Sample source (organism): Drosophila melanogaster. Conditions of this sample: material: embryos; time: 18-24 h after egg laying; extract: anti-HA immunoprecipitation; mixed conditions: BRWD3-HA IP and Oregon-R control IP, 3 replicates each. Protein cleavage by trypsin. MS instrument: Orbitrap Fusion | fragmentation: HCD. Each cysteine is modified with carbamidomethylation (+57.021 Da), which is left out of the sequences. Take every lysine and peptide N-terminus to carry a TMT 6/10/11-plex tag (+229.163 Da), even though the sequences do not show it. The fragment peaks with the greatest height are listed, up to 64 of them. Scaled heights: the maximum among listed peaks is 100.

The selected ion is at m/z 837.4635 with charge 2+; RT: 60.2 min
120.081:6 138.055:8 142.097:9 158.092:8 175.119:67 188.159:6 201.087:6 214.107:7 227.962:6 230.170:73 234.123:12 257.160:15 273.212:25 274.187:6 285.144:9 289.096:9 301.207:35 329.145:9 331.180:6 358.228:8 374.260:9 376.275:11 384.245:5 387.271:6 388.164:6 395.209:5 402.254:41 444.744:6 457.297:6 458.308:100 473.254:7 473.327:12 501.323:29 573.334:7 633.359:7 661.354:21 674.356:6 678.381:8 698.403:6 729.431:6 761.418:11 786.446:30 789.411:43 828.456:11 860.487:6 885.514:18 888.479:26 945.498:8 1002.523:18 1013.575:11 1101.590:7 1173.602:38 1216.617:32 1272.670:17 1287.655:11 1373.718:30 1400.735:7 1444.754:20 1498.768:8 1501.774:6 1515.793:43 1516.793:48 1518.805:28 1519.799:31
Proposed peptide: ATVCQVGGVDALVR 99%
Formula: C68[13C]4H125N20[15N]O22S | Theoretical neutral mass: 1672.9133 Da | Bond coverage: 13 of 13 | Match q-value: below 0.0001 | Measured neutral mass: 1672.912 Da | Residues whose order the peaks leave open: none
Fragment annotation: 158.092 is y1-NH3 | 175.119 is y1 | 230.170 is cleaved tag | 257.160 is y2-NH3 | 273.212 is a1 | 274.187 is y2 | 289.096 is internal CQ | 301.207 is b1 | 329.145 is internal GGVD | 374.260 is a2 | 384.245 is b2-H2O | 387.271 is y3 | 388.164 is internal VCQ | 402.254 is b2 | 458.308 is y4 | 473.327 is a3 | 501.323 is b3 | 573.334 is y5 | 633.359 is a4 | 661.354 is b4 | 729.431 is y7 | 761.418 is a5 | 786.446 is y8 | 789.411 is b5 | 828.456 is prec-H2O²⁺ | 860.487 is a6 | 885.514 is y9 | 888.479 is b6 | 945.498 is b7 | 1002.523 is b8 | 1013.575 is y10 | 1101.590 is b9 | 1173.602 is y11 | 1216.617 is b10 | 1272.670 is y12 | 1287.655 is b11 | 1373.718 is y13 | 1400.735 is b12